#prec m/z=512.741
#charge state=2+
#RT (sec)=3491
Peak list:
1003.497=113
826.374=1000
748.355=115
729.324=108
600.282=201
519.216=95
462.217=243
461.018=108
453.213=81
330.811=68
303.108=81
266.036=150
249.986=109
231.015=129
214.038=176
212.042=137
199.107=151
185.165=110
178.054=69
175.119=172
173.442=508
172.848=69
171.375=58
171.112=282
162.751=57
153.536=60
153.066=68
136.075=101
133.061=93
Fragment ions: 175.119 [y1 +R], 453.213 [y3 +YD], 600.282 [y4 +F], 729.324 [y5 +E], 826.374 [y6 +P], 462.217 [y7^2 +P], 199.107 [b2 +TP], 171.112 [a2], 136.075 [immonium Y]
Possible identities:
  TPPEFYDR - firm
Mods: none | Molecular formula: C47H65N11O15 | Share of listed intensity explained: 50% | Bond coverage: 6 of 7 | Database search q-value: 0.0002 | From protein: Phosphorylase b kinase regulatory subunit beta (Phkb, Q7TSH2) | Residues: 929-936 | Neutral mass: 1023.467 Da | Order not fixed by the main ion series: Y6-D7

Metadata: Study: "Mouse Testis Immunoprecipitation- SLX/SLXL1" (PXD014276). organism=Mus musculus. Conditions of this sample: material: testis lysate; treatment: SLX/SLXL1 antibody immunoprecipitation. The digest was prepared with trypsin. The spectra were recorded with HCD fragmentation.